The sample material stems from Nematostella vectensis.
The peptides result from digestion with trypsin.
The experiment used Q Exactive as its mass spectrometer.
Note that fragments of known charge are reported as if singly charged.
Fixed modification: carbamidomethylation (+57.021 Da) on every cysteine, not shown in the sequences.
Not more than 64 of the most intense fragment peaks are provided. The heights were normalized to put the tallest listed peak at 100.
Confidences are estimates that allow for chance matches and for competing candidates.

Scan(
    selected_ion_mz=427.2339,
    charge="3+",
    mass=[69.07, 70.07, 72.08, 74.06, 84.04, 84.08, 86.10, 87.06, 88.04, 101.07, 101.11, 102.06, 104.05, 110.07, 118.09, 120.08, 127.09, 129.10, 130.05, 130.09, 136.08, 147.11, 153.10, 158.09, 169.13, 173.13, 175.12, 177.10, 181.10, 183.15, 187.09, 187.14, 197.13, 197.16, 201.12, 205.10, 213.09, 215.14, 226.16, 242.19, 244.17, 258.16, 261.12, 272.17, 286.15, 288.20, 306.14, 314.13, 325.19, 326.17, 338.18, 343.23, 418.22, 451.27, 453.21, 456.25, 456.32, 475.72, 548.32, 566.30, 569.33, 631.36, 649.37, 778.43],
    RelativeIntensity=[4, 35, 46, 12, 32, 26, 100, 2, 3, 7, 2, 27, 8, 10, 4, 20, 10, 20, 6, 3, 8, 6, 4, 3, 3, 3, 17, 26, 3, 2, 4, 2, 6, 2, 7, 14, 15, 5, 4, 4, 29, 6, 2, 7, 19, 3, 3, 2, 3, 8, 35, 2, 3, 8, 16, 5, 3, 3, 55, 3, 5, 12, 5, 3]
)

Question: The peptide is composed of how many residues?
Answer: 10 residues.

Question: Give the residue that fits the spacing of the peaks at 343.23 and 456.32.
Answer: The spacing comes out at 113.09. That corresponds to leucine or isoleucine (L/I), residue mass 113.08.

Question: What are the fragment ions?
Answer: immonium T at 74.06; immonium E-H2O at 84.04; immonium K-NH3 at 84.08; immonium L/I at 86.10; immonium D at 88.04; a1 at 101.11; immonium E at 102.06; immonium Y at 136.08; y1-NH3 at 158.09; y1 at 175.12; b2 at 242.19; y2 at 338.18; b3 at 343.23; y3 at 453.21; b4 at 456.32; y4 at 566.30

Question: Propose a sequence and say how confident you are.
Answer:
#1 KLTLEEIDYR (99%)

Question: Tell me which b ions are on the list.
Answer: b2, b3 and b4.

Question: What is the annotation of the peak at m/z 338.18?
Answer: m/z 338.18 is assigned as y2, that is, the last 2 residues (YR), charge 1+.

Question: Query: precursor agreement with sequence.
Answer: The expected m/z is 427.2346, making the error -1.6 ppm.

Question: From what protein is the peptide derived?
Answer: Dipeptidyl-peptidase IV (NEMVEDRAFT_v1g197301, A7RHS0), residues 1003 to 1012.